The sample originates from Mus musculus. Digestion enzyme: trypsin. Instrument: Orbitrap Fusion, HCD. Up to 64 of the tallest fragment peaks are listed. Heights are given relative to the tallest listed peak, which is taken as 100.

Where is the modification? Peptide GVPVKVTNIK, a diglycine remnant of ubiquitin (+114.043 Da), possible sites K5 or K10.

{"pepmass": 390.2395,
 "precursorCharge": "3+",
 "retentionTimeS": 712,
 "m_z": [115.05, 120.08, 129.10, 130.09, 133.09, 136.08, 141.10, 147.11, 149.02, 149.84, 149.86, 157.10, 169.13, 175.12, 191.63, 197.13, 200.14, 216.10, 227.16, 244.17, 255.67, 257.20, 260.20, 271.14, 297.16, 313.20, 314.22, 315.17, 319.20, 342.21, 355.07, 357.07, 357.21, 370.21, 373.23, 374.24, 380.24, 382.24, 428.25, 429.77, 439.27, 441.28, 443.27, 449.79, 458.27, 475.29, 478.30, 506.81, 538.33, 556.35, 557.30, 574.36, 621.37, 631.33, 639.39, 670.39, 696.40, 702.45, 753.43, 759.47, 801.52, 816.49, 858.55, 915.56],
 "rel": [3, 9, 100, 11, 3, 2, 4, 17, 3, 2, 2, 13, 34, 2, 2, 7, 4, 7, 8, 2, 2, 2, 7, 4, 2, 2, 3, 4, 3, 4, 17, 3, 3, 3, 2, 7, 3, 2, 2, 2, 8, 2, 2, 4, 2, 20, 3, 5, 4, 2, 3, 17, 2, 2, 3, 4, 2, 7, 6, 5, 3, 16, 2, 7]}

K5 is the modified position, so the peptide reads GVPVK(gg)VTNIK. Localization to K5 is in line with y1 at 147.11, y4 at 475.29 and y5 at 574.36; localization to K10 is not.

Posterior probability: 99%
Peaks accounted for: 147.11: y1 | 260.20: y2 | 374.24: y3 | 475.29: y4 | 574.36: y5 | 816.49: y6 | 915.56: y7 | 506.81: y8^2+ | 556.35: y9^2+ | 157.10: b2 | 130.09: y1-NH3 | 357.21: y3-NH3 | 129.10: a2 | 169.13: int. VP-CO | 197.13: int. VP | 216.10: int. TN | 297.16: int. VTN-H2O | 314.22: int. VK(gg)-CO | 315.17: int. VTN | 342.21: int. VK(gg) | 428.25: int. VTNI | 439.27: int. PVK(gg) | 441.28: int. VK(gg)V | 538.33: int. VPVK(gg) | 557.30: int. K(gg)VTN | 639.39: int. PVK(gg)VT | 753.43: int. PVK(gg)VTN